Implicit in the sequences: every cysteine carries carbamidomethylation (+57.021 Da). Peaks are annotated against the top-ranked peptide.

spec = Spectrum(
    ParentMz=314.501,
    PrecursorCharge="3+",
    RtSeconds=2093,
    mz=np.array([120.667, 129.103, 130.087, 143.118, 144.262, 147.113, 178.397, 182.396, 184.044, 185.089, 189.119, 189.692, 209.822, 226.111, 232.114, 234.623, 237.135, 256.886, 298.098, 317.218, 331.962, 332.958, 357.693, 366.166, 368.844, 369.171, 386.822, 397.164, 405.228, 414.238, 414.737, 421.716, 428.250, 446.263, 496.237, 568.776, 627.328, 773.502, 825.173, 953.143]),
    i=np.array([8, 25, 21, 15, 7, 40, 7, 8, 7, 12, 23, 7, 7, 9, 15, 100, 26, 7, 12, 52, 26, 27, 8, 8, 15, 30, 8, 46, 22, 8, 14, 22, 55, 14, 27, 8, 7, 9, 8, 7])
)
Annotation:
mz,ion
147.113,y_1
317.218,y_3
446.263,y_4
421.716,y_7++
237.135,b_2
397.164,b_3
496.237,b_4
129.103,y_1-H2O
130.087,y_1-NH3
428.250,y_4-H2O
369.171,a_3
298.098,HC internal
Best candidate: VHCVEGIK
Posterior probability: 0.99
Molecular formula: C40H68N12O12S | Backbone bonds with an ion: 6 of 7 | Protein: Fumarate hydratase, mitochondrial (FUM1, P08417)

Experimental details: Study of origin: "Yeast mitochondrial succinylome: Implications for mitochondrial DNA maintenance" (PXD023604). Biological source: Saccharomyces cerevisiae. Sample details: material: mitochondria (mitoplasts); genotype: wild type; extract: anti-succinyllysine enrichment. Proteins were proteolysed with trypsin. MS/MS on LTQ Orbitrap Elite, fragmentation by HCD.